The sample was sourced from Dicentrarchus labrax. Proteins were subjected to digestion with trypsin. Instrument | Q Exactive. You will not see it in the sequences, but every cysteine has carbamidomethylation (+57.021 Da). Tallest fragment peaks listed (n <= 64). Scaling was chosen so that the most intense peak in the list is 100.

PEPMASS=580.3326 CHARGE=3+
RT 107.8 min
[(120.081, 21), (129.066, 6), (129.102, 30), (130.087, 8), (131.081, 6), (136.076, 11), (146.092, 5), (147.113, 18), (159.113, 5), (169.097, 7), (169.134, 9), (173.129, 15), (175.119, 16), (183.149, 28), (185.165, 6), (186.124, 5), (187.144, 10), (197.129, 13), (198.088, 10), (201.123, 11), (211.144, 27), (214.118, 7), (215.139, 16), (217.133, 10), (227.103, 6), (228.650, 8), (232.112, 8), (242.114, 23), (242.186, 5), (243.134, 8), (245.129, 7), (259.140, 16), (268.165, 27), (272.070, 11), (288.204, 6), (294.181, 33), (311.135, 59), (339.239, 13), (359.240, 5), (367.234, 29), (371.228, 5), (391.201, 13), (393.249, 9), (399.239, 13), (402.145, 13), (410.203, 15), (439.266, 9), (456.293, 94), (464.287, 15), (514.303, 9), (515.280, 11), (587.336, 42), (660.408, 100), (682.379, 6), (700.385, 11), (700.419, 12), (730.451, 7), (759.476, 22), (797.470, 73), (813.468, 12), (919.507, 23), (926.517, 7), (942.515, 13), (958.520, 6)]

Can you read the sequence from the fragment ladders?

With a charge of 3+, the precursor at m/z 580.3326 amounts to 1737.976 Da as a neutral molecule.

y ladder, read from the C-terminal end, beginning with water plus a proton (19.018):
y1 175.119: +156.101 = R
y2 288.204: +113.085 = L/I
y3 359.240: +71.036 = A
y4 456.293: +97.053 = P
y5 587.336: +131.043 = M
y6 700.419: +113.083 = L/I
y7 797.470: +97.051 = P
y8 926.517: +129.047 = E
Step from the final y ion to the whole peptide (MH+): 812.47 = a gap, not read here

The b-ion series, read from the N-terminus, with a start of 1.007 (one proton):
b2 242.186: +241.179 = possibly K + L/I
b3 371.228: +129.042 = E
b? 700.385: +329.157 = a gap, not read here
b? 813.468: +113.083 = L/I
b? 942.515: +129.047 = E

Result: <gap 241.179>E<gap 329.157>LEPLMPALR, incomplete where a mass is shown. L is written for L/I.

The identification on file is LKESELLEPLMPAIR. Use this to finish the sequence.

241.179: LK, 241.179 by calculation
329.157: SEL, 329.159 by calculation
Peptide mass: 1737.970 Da (calculated).

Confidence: very high
Fragment matches: 456.293 (y4) | 797.470 (y7) | 587.336 (y5) | 175.119 (y1) | 399.239 (y7 2+) | 942.515 (b8) | 700.419 (y6) | 813.468 (b7) | 700.385 (b6) | 439.266 (y4-NH3) | 228.650 (y4 2+) | 926.517 (y8) | 288.204 (y2) | 682.379 (b6-H2O) | 359.240 (y3) | 371.228 (b3) | 242.186 (b2)